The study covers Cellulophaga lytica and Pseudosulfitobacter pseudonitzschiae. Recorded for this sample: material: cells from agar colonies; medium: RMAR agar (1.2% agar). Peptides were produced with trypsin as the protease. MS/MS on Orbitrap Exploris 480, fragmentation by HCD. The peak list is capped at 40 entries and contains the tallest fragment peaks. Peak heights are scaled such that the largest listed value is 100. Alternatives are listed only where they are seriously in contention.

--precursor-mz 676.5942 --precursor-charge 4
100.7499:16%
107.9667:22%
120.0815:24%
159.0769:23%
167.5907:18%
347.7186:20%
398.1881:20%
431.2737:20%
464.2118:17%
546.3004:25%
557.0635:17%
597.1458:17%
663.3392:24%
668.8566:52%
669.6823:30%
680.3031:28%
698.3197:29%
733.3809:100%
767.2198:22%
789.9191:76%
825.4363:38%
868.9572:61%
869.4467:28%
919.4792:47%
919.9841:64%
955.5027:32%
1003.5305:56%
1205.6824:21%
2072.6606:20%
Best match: TGSAFYAPATSAIEMAEAFLKDQKR
Confidence: high, 99%
Modified residues: none
Calculated monoisotopic mass: 2702.3374 Da
Precursor error: +3.8 ppm
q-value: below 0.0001
Source protein: Malate dehydrogenase (mdh, A0A9Q2NZN8)
Location: 228-252
Organism: Pseudosulfitobacter pseudonitzschiae
Residues the ladder does not order: T1-G2, S3-F5, Y6-A7, P8-A9, A16-K21, Q23-R25
Annotated peaks:
120.08  imm. F
159.08  b2
431.27  y3
464.21  b5
546.30  y4
668.86  y11++
680.30  b7-H2O
698.32  b7
733.38  y12++
789.92  y13++
825.44  y14++
868.96  y15++
919.48  y16++
919.98  y16++ isotope
1003.53  y18++
1205.68  y10